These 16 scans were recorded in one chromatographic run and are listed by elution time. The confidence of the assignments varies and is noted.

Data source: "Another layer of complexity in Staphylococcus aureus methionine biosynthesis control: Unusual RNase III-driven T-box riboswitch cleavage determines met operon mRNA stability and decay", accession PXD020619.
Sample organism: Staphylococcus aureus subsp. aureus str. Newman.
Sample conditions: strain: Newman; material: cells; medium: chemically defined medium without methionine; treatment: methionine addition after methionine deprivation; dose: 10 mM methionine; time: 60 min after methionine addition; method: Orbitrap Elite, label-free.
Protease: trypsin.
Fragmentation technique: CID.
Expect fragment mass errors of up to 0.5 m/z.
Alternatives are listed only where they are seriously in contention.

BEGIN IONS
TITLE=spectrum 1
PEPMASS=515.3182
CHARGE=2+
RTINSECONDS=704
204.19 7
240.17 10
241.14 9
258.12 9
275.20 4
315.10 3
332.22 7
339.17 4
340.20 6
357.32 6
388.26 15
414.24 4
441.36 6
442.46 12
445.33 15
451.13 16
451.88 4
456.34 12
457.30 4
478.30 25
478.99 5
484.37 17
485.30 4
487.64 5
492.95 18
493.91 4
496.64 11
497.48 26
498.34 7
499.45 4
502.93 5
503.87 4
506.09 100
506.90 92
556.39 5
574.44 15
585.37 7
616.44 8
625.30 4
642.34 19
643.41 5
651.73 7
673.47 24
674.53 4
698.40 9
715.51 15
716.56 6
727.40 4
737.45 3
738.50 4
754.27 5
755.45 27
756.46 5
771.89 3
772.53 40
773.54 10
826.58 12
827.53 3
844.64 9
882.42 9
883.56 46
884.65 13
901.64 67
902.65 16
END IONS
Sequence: unidentified
Observed mass: 1028.622 Da

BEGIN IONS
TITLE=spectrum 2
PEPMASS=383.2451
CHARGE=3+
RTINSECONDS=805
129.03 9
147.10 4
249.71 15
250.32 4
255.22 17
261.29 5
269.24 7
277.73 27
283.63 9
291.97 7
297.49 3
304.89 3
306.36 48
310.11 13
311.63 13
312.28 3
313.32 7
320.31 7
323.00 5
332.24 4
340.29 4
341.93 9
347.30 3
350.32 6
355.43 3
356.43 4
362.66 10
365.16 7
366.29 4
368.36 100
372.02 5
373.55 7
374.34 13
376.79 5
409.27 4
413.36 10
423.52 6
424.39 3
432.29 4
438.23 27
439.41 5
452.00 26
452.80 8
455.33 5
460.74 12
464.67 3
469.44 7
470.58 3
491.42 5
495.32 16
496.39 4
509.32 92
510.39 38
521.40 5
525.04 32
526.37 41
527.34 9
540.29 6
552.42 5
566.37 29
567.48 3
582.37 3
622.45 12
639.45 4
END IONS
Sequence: (cam)-VKQLLAYKK
Certainty: 0.70
Observed mass: 1146.713 Da
Assigned peaks: a1 or y1-H2O (129.03), y1 (147.10), y6^2+ (368.36), b3 (413.36), y7^2+ (432.29), y3 (438.23), y3 isotope (439.41), y4 (509.32), y4 isotope (510.39), b4 (526.37), b4 isotope (527.34), y5 (622.45), b5 (639.45)

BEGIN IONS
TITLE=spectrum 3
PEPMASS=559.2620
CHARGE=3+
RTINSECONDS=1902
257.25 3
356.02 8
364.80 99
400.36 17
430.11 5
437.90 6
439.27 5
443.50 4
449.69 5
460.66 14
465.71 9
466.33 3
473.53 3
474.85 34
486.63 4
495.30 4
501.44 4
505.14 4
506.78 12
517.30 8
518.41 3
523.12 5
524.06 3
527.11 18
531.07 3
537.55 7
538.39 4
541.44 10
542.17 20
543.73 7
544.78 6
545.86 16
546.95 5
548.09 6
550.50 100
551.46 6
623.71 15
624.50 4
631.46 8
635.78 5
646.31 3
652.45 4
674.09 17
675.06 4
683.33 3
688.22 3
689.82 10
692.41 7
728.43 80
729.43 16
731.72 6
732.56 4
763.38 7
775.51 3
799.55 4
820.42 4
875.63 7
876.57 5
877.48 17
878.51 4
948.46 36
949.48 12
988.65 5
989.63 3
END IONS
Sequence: GKFDDEGGAAPNN(deam)NLR
Certainty: 0.45
Alternatives: GKFDDEGGAAPNNN(deam)LR [0.35]
Observed mass: 1674.764 Da
Assigned peaks, assuming the first: y6^2+ (364.80), y7^2+ (400.36), b9^2+ (439.27), b10-H2O^2+ (465.71), b10^2+ (474.85), y4 (517.30), y4 isotope (518.41), y5 (631.46), b6 (692.41), y6 (728.43), y6 isotope (729.43), y7 (799.55), b9 (877.48), b9 isotope (878.51), b10 (948.46), b10 isotope (949.48)

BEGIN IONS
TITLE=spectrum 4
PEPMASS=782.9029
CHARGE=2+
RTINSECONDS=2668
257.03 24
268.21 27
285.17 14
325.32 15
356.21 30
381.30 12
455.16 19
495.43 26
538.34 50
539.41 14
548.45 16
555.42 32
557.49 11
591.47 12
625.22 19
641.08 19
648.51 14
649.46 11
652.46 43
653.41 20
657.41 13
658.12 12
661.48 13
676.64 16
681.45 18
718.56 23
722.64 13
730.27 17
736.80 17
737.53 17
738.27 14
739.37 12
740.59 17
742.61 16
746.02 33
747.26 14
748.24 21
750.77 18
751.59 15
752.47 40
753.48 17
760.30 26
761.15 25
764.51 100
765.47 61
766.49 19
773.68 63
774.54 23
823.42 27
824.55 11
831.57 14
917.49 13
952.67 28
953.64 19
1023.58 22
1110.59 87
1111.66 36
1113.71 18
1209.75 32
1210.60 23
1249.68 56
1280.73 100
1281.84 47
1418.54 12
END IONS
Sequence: (cam)-NIAVSAEAAQDYKK
Certainty: 0.55
Observed mass: 1563.791 Da
Assigned peaks: b2-NH3 (268.21), b2 (285.17), b3 (356.21), y12^2+ (641.08), y5 (681.45), y6 (752.47), y6 isotope (753.48), p-H2O^2+ (773.68), y7 (823.42), y7 isotope (824.55), y8 (952.67), y8 isotope (953.64), y9 (1023.58), y10 (1110.59), y10 isotope (1111.66), y11 (1209.75), y11 isotope (1210.60), y12 (1280.73), y12 isotope (1281.84)

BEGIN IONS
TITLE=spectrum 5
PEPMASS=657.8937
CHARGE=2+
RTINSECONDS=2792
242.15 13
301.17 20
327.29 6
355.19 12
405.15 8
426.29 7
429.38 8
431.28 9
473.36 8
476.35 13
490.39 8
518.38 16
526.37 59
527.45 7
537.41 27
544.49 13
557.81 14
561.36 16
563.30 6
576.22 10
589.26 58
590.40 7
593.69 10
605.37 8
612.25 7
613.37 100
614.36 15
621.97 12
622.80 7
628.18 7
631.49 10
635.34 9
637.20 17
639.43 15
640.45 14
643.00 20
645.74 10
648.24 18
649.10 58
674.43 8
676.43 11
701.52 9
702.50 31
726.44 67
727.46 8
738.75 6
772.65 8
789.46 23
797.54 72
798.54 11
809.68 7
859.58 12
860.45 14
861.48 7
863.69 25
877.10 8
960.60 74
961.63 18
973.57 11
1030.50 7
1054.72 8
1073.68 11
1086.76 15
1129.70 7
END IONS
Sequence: GAIIYAISPK(cam)PK
Certainty: 0.45
Alternatives: GAIIYAISPKPK(cam) [0.25]
Observed mass: 1313.773 Da
Assigned peaks, assuming the first: b3 (242.15), a4 (327.29), b4 (355.19), y3 (429.38), a5 (490.39), b5 (518.38), y4 (526.37), y4 isotope (527.45), y9^2+ (537.41), a6 (561.36), b6 (589.26), b6 isotope (590.40), y5 (613.37), y5 isotope (614.36), p-H2O^2+ (649.10), a7 (674.43), b7 (702.50), y6 (726.44), y6 isotope (727.46), b8 (789.46), y7 (797.54), y7 isotope (798.54), y8 (960.60), y8 isotope (961.63), y9 (1073.68)

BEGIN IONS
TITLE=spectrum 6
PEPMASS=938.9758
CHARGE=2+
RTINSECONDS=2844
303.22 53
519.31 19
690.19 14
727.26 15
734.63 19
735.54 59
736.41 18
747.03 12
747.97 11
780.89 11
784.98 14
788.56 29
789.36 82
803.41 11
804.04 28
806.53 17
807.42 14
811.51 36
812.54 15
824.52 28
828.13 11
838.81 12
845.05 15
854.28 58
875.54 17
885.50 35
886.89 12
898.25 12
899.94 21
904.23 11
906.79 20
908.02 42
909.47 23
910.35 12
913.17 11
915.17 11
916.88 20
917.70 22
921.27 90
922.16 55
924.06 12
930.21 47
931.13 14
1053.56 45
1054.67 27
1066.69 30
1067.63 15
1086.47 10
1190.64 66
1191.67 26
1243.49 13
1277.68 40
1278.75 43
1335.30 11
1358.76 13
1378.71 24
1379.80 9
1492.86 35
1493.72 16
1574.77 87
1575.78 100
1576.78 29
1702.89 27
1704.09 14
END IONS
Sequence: GITINTSHIEYQ(deam)TDKR
Certainty: 0.98
Molecular formula: C80H129N23O29
Matched intensity: 50%
Cleavages seen: 11 of 15
Protein match: Elongation factor Tu (tuf, A6QEK0)
Taxon: Staphylococcus aureus
Observed mass: 1875.937 Da
Assigned peaks: y2 (303.22), y4 (519.31), y11^2+ (690.19), y12^2+ (747.03), y13^2+ (803.41), b8-H2O (806.53), y6 (811.51), y6 isotope (812.54), b8 (824.52), y14^2+ (854.28), p-H2O^2+ (930.21), y8 (1053.56), y8 isotope (1054.67), b10 (1066.69), b10 isotope (1067.63), y9 (1190.64), y9 isotope (1191.67), y10 (1277.68), b12 (1358.76), y11 (1378.71), y11 isotope (1379.80), y12 (1492.86), y12 isotope (1493.72), b14 (1574.77), b14 isotope (1575.78), b15 (1702.89), b15 isotope (1704.09)

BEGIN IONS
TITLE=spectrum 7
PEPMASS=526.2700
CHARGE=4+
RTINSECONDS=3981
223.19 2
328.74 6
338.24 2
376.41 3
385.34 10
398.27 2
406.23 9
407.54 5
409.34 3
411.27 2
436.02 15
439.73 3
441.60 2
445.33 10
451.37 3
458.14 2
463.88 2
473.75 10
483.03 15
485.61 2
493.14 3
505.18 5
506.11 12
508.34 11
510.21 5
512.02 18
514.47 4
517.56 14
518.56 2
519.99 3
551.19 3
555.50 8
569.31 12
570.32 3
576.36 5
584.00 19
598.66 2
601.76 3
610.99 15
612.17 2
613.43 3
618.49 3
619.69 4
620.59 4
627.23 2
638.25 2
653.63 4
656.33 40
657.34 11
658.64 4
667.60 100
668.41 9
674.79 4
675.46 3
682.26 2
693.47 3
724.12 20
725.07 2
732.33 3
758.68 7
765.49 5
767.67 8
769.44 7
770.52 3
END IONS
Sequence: DLKLPEHHSYIISYN(deam)GSK
Certainty: 0.80
Observed mass: 2101.051 Da
Assigned peaks: y7^2+ (385.34), y4 (406.23), b11^3+ (445.33), b12^3+ (483.03), y5 (569.31), y5 isotope (570.32), b10^2+ (610.99), y6 (656.33), y6 isotope (657.34), b11^2+ (667.60), b12^2+ (724.12), b13^2+ (767.67), y7 (769.44), y7 isotope (770.52)

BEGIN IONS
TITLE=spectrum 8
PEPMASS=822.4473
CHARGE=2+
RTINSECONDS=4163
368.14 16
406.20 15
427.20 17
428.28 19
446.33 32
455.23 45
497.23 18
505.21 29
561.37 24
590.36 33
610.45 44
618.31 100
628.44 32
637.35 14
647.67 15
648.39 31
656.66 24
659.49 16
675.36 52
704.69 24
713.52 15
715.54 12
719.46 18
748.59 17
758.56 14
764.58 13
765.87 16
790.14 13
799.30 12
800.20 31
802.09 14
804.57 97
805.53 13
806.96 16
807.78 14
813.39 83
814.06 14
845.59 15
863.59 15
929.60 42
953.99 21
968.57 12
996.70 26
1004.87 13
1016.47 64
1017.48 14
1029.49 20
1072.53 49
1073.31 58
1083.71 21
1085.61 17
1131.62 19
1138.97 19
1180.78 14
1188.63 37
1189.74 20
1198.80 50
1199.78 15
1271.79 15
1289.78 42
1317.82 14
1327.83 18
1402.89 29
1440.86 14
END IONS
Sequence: KLLTGDSPLASN(deam)ELGK
Certainty: 0.99
Molecular formula: C71H122N18O26
Matched intensity: 43%
Cleavages seen: 13 of 15
Protein match: Protein/nucleic acid deglycase HchA (hchA, A6QEK3)
Taxon: Staphylococcus aureus
Observed mass: 1642.880 Da
Assigned peaks: y4-H2O (428.28), y4 (446.33), y5 (561.37), b6-H2O (610.45), b6 (628.44), y6 (648.39), b7 (715.54), y7 (719.46), y15^2+ (758.56), p-H2O^2+ (813.39), y9 (929.60), b10 (996.70), y10 (1016.47), y10 isotope (1017.48), b11 (1083.71), y11 (1131.62), b12-H2O (1180.78), y12 (1188.63), y12 isotope (1189.74), b12 (1198.80), b12 isotope (1199.78), y13 (1289.78), b13 (1327.83), y14 (1402.89), b14 (1440.86)

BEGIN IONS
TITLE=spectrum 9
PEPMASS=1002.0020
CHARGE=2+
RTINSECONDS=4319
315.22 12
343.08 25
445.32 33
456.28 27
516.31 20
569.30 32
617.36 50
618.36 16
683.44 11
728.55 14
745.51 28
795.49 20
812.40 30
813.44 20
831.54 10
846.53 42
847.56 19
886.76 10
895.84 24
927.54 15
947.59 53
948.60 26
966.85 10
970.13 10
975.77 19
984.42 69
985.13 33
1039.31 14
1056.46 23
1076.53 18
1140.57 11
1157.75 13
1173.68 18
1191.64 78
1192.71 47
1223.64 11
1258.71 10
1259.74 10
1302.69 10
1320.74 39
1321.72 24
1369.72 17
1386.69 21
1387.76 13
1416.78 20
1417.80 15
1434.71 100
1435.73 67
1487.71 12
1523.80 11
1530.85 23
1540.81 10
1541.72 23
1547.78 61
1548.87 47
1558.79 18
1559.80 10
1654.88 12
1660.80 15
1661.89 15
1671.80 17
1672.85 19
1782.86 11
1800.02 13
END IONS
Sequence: none found
Observed mass: 2001.989 Da

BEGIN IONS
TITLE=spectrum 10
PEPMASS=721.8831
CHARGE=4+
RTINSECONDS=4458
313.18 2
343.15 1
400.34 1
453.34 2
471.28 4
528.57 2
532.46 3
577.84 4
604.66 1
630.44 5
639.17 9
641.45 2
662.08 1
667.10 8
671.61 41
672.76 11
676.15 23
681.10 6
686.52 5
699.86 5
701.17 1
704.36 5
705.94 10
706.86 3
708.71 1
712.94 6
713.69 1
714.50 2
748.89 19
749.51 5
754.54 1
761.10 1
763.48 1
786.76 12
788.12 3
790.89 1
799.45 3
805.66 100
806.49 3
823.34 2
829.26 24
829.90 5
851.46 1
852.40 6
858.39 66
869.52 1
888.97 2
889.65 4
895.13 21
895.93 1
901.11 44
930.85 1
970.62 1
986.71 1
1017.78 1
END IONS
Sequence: ALQSAGLEVTAIRDVTPVPHN(deam)GC(cam)RPPK
Certainty: 0.95
Molecular formula: C124H206N38O39S
Matched intensity: 61%
Cleavages seen: 9 of 26
Protein match: Small ribosomal subunit protein uS11 (rpsK, A6QJ67)
Taxon: Staphylococcus aureus
Observed mass: 2883.503 Da
Assigned peaks: b3 (313.18), b5 (471.28), y9^2+ (532.46), y11^2+ (630.44), y17^3+ or y5-H2O (639.17), b14-H2O^2+ (704.36), y19^3+ (705.94), y20^3+ (748.89), y21^3+ (786.76), y14^2+ (788.12), y22^3+ (805.66), y7 or y23^3+ (829.26), y24^3+ (858.39), y25^3+ (901.11)

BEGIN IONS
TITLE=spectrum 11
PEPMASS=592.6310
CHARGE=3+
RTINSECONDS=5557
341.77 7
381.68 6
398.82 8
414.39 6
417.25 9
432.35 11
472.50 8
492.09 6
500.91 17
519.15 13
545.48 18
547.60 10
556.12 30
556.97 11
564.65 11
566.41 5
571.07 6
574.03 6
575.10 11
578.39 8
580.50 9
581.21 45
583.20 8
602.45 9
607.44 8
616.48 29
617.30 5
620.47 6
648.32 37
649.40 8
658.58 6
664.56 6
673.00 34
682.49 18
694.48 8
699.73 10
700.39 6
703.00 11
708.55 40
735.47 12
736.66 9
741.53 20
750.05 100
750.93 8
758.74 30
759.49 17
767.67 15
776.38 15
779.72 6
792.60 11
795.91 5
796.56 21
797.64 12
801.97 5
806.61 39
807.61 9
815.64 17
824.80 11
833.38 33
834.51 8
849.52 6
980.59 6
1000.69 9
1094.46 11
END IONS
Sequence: M(ox)LE(-h2o)FEQGFNHLATLK
Certainty: 0.60
Alternatives: M(ox)LEFE(-h2o)QGFNHLATLK [0.25]
Observed mass: 1774.871 Da
Assigned peaks, assuming the first: y6^2+ (341.77), y7^2+ (398.82), b7^2+ (417.25), y4 (432.35), y8^2+ (472.50), y9^2+ (500.91), b4 (519.15), y5 (545.48), b10-H2O^2+ (607.44), b10^2+ (616.48), b5 (648.32), b5 isotope (649.40), b11^2+ (673.00), y6 (682.49), y12^2+ (703.00), b12^2+ (708.55), y13^2+ or b13^2+ (758.74), b6 (776.38), y7 (796.56), y7 isotope (797.64), b14^2+ (815.64), b7 (833.38), b7 isotope (834.51), b8 (980.59), y9 (1000.69), b9 (1094.46)

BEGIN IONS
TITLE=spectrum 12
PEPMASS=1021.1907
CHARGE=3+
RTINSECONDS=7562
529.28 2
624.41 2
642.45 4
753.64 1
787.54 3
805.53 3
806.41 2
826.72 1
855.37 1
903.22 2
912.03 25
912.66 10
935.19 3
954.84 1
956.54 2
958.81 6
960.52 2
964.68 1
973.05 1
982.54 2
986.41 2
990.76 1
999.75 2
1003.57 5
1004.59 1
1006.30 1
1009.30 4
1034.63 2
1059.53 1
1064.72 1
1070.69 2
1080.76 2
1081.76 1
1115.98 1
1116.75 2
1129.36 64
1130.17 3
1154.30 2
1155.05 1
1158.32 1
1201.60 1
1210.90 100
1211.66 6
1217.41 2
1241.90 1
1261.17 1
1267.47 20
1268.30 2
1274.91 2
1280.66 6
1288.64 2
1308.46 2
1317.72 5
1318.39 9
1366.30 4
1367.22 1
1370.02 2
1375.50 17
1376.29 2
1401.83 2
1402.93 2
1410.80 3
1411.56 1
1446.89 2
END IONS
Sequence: VAAADTIYPFTQAEN(deam)VWLPNKNDIIEK
Certainty: 0.45
Alternatives: VAAADTIYPFTQ(deam)AENVWLPNKNDIIEK [0.30]; VAAADTIYPFTQAENVWLPN(deam)KNDIIEK [0.05]; VAAADTIYPFTQAENVWLPNKN(deam)DIIEK [0.05]
Observed mass: 3060.550 Da
Assigned peaks, assuming the first: b7-H2O (624.41), b7 (642.45), b8-H2O (787.54), b8 (805.53), b8 isotope (806.41), y9 (1070.69), y18^2+ (1080.76), y19^2+ (1129.36), y20^2+ (1210.90), y21^2+ (1267.47), b23^2+ (1280.66), y22^2+ (1317.72), y23-H2O^2+ (1366.30), y23^2+ (1375.50), y24-H2O^2+ (1401.83), y24^2+ (1410.80)

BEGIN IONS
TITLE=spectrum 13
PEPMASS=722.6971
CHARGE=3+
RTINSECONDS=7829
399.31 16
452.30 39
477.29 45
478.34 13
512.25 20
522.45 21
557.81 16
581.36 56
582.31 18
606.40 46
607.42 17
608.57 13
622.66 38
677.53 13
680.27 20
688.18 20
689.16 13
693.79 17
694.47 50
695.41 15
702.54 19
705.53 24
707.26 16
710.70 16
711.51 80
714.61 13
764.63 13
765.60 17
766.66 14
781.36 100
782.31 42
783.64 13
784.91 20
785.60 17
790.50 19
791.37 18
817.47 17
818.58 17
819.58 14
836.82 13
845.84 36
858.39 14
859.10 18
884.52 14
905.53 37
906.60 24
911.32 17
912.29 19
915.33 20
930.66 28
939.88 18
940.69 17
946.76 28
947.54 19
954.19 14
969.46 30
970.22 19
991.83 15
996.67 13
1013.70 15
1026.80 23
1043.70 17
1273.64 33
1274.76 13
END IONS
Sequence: (cam)-VNQIGTLTETFDAIEMAQK
Certainty: 0.70
Observed mass: 2165.069 Da
Assigned peaks: b3 (399.31), y4 (477.29), y4 isotope (478.34), b4 (512.25), b10^2+ (557.81), y5 (606.40), y5 isotope (607.42), b11-H2O^2+ (622.66), b14^2+ (781.36), b7 (783.64), y7 (790.50), b15^2+ (845.84), b8 or y16^2+ (884.52), y8 (905.53), y8 isotope (906.60), b16^2+ (911.32), b17^2+ (946.76), b9 (1013.70)

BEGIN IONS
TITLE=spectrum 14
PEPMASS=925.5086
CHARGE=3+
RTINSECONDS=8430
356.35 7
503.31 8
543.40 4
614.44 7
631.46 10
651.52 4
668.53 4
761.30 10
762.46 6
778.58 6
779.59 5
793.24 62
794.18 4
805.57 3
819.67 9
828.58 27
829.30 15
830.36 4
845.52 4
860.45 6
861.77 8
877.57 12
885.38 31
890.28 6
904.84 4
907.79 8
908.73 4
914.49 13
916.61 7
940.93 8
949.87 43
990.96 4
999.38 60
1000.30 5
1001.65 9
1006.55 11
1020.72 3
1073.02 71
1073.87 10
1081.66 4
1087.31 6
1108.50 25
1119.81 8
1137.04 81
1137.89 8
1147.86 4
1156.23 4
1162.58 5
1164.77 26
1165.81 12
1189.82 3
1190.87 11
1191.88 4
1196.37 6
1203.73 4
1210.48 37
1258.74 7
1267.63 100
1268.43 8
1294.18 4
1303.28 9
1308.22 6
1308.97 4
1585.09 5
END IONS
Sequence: (cam)-LANFGAFVEIAPGVQGLVHISEIAHK
Certainty: 0.30
Observed mass: 2773.504 Da
Assigned peaks: b3 (356.35), b4 (503.31), b5-NH3 (543.40), b6-NH3 (614.44), b6 (631.46), b7-NH3 (761.30), b7-NH3 isotope (762.46), b7 (778.58), y15^2+ (793.24), y16-H2O^2+ (819.67), y16^2+ (828.58), b8-NH3 (860.45), b8 (877.57), y17^2+ (885.38), y8-H2O (916.61), y18^2+ (949.87), y19^2+ (999.38), b9 (1006.55), y20^2+ (1073.02), y21^2+ (1108.50), b10 (1119.81), y22^2+ (1137.04), b11 (1190.87), b11 isotope (1191.88), y11 (1203.73), y23^2+ (1210.48), y24^2+ (1267.63), y15 (1585.09)

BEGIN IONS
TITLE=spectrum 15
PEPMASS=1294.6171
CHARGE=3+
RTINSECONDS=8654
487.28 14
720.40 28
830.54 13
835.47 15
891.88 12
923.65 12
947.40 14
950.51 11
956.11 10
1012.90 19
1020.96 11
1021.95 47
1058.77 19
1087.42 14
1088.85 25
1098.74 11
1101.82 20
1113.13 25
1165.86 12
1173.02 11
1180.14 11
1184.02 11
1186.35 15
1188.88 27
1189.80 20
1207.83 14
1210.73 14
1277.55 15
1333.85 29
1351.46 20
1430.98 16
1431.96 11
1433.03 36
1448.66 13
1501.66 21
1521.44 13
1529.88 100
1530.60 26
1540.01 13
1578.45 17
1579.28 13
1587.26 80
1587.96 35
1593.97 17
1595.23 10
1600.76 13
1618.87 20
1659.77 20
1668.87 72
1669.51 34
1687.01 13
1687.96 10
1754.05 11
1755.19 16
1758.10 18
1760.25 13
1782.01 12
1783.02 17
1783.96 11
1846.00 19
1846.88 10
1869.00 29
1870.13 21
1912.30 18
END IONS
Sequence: AFQSLYNGHYNQDFATIESTYELSQ(deam)EELDKIVK
Certainty: 0.30
Alternatives: AFQSLYNGHYN(deam)QDFATIESTYELSQEELDKIVK [0.15]; AFQSLYNGHYNQ(deam)DFATIESTYELSQEELDKIVK [0.15]; AFQSLYN(deam)GHYNQDFATIESTYELSQEELDKIVK [0.15]
Observed mass: 3880.829 Da
Assigned peaks, assuming the first: y4 (487.28), y17^2+ (1012.90), y20^2+ (1173.02), b11-H2O (1277.55), y23^2+ (1351.46), y24^2+ (1433.03), y25^2+ (1501.66), y26^2+ (1529.88), y15 (1783.02), y15 isotope (1783.96)

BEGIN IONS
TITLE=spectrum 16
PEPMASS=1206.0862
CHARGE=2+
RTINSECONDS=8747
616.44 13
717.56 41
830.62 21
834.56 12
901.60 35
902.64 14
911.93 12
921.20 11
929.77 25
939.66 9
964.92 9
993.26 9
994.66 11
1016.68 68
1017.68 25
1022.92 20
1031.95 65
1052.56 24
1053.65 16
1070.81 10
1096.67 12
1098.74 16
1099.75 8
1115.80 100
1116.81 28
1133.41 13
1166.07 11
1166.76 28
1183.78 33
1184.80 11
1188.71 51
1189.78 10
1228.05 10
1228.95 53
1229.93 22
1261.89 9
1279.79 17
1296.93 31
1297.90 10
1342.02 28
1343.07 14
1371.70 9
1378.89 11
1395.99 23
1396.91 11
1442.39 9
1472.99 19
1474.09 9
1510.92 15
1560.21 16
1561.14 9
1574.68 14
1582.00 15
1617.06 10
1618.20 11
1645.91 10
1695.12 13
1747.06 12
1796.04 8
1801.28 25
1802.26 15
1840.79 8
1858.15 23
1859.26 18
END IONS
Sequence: (cam)-YEGFGPSGSMLIVDALTNNVNR
Certainty: 0.60
Alternatives: YE(cam)GFGPSGSMLIVDALTNNVNR [0.05]
Observed mass: 2410.158 Da
Assigned peaks, assuming the first: y5 (616.44), y6 (717.56), y7 (830.62), b8-H2O (834.56), y8 (901.60), y8 isotope (902.64), y18^2+ (929.77), b9 (939.66), y9 (1016.68), y9 isotope (1017.68), y20^2+ (1031.95), b10-H2O (1052.56), b10-H2O isotope (1053.65), b10 (1070.81), y10-NH3 (1098.74), y10-NH3 isotope (1099.75), y10 (1115.80), y10 isotope (1116.81), b11 (1183.78), b11 isotope (1184.80), y11 (1228.95), y11 isotope (1229.93), b12 (1296.93), b12 isotope (1297.90), y12 (1342.02), y12 isotope (1343.07), b13 (1395.99), b13 isotope (1396.91), y13 (1472.99), y13 isotope (1474.09), b14 (1510.92), y14 (1560.21), y14 isotope (1561.14), b15 (1582.00), y15 (1617.06), y15 isotope (1618.20), b16 (1695.12), b17 (1796.04), y17 (1801.28), y17 isotope (1802.26), y18 (1858.15), y18 isotope (1859.26)